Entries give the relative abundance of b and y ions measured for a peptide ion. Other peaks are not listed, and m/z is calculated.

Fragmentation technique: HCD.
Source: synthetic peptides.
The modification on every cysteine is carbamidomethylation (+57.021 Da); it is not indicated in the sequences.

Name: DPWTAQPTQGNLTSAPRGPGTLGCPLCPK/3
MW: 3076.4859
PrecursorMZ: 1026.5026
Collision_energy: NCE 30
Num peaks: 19
147.113 2 y1
213.087 11 b2
244.166 14 y2
399.166 22 b3
404.196 12 y3
500.214 20 b4
571.251 11 b5
614.333 11 y5
699.310 20 b6
755.387 8 y14^2+
790.905 4 y15^2+
831.385 5 y7
1027.020 78 y20^2+
1141.573 7 y22^2+
1190.099 100 y23^2+
1254.128 19 y24^2+
1281.114 7 b25^2+
1289.647 15 y25^2+
1340.171 12 y26^2+

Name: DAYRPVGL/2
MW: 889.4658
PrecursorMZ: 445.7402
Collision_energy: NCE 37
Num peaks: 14
132.102 52 y1
187.071 18 b2
189.123 36 y2
253.622 3 b4^2+
288.192 5 y3
302.148 4 b5^2+
385.245 22 y4
506.236 36 b4
541.346 37 y5
603.289 9 b5
702.357 8 b6
704.409 100 y6
759.378 14 b7
775.446 8 y7

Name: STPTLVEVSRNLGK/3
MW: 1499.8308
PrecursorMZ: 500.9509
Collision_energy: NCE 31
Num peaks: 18
147.113 20 y1
159.113 3 y3^2+
189.087 28 b2
204.134 7 y2
294.185 14 y5^2+
317.218 2 y3
387.235 7 y7^2+
451.756 6 y8^2+
557.833 37 y10^2+
587.362 2 y5
608.356 50 y11^2+
656.883 100 y12^2+
674.394 11 y6
773.463 11 y7
902.505 15 y8
1001.574 9 y9
1114.658 2 y10
1215.706 2 y11

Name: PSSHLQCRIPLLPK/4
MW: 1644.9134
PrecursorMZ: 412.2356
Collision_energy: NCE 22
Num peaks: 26
147.113 19 y1
185.092 3 b2
205.095 7 b4^2+
244.166 17 y2
261.637 5 b5^2+
284.197 4 y5^2+
322.824 3 b8^3+
325.666 5 b6^2+
357.250 5 y3
360.519 7 b9^3+
392.870 4 b10^3+
409.183 12 b4
413.253 19 y10^3+
430.564 23 b11^3+
458.939 6 y11^3+
468.259 16 b12^3+
487.950 16 y12^3+
498.805 17 y8^2+
516.961 100 y13^3+
540.274 10 b9^2+
562.834 21 y9^2+
567.386 3 y5
619.376 10 y10^2+
645.343 52 b11^2+
687.906 4 y11^2+
701.885 23 b12^2+

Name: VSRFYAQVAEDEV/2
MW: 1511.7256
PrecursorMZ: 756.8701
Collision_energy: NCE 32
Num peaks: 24
118.086 8 y1
187.108 1 b2
247.129 9 y2
343.209 8 b3
362.156 11 y3
362.692 2 b6^2+
426.722 31 b7^2+
476.256 20 b8^2+
490.277 5 b4
491.198 3 y4
511.775 6 b9^2+
562.235 4 y5
576.296 2 b10^2+
633.809 3 b11^2+
653.341 18 b5
661.304 2 y6
724.378 29 b6
852.436 100 b7
951.505 68 b8
1022.542 48 b9
1151.584 39 b10
1266.611 38 b11
1395.654 7 b12
1413.664 1 y12